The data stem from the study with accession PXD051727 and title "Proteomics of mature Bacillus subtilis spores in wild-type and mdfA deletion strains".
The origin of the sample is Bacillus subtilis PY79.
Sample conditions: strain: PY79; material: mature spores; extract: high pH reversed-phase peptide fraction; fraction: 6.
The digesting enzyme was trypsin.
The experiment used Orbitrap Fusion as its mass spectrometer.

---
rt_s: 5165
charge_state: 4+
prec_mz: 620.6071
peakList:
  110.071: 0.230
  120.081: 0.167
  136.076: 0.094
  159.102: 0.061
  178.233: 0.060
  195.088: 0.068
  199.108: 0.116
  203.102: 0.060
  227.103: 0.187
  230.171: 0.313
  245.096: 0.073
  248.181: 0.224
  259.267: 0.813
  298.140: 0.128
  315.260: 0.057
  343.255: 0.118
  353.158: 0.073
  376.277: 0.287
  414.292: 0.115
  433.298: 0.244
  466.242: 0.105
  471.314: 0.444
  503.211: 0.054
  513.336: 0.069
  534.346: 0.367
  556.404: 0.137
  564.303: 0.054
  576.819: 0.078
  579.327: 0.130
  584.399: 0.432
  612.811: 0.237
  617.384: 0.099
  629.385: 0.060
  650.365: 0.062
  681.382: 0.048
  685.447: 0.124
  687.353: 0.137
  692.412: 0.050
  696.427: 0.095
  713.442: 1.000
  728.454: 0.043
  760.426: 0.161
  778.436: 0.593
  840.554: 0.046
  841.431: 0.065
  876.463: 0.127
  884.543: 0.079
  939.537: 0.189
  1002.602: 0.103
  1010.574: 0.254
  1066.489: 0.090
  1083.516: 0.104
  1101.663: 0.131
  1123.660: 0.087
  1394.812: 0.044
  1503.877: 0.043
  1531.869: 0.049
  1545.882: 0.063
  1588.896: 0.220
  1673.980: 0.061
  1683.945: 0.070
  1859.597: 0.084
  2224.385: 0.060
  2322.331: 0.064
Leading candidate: [+229.1629]-LAGLEPEALLTGHGIPM[+15.9949]TGK[+229.1629], 99%
Mods: a TMT 6/10/11-plex tag on the N-terminus, oxidation on M17 and a TMT 6/10/11-plex tag on K20 | Theoretical neutral mass: 2478.3922 Da | Explained intensity: 63% | Bonds covered: 16 of 19 | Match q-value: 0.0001 | Taxon: Bacillus subtilis | Stretches of unproven order: P6-E7, L10-G12
Fragment assignments: 376.28 y1; 433.30 y2; 534.35 y3; 681.38 y4; 778.44 y5; 343.26 b1; 414.29 b2; 471.31 b3; 584.40 b4; 713.44 b5; 939.54 b7; 1010.57 b8; 1123.66 b9; 1394.81 b12; 1531.87 b13; 1588.90 b14; 617.38 y4-CH4SO; 760.43 y5-H2O; 884.54 y7-CH4SO; 315.26 a1; 556.40 a4; 685.45 a5; 1503.88 a13; 195.09 internal-GH; 199.11 internal-EP-CO; 227.10 internal-EP; 245.10 internal-PM[+15.9949]; 298.14 internal-PEA; 353.16 internal-TGHG; 110.07 imm(H); 230.17 intact tag